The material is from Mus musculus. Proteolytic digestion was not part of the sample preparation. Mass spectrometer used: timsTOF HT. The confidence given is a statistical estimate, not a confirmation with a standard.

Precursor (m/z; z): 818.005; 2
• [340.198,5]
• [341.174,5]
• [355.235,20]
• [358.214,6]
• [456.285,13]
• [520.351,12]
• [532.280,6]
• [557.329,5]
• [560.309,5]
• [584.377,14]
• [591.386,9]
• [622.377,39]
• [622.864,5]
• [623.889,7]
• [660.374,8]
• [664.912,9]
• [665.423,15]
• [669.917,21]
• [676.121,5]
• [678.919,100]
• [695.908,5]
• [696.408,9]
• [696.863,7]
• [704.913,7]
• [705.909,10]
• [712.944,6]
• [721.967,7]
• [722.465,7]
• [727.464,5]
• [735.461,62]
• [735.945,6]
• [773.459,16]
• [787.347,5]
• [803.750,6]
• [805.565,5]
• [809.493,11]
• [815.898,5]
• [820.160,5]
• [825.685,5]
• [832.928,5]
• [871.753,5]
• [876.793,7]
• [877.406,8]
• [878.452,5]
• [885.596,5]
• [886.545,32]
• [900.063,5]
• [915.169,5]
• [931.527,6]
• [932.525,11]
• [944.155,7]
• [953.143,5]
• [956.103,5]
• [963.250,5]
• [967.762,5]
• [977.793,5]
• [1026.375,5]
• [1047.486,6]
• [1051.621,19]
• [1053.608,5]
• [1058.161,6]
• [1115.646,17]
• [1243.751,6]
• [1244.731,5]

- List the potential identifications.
  LLQTKPSYLAKLIF
Estimated probability: 0.99

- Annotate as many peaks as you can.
  355.235,b3
456.285,b4
520.351,y4
532.280,int. PSYLA
584.377,b5
591.386,y5
622.377,b11^2+
660.374,int. PSYLAK
669.917,b12-18^2+
678.919,b12^2+
695.908,y12-18^2+
696.408,y12-17^2+
704.913,y12^2+
735.461,b13^2+
809.493,prec-17^2+
931.527,b8
1051.621,y9
1115.646,b10
1243.751,b11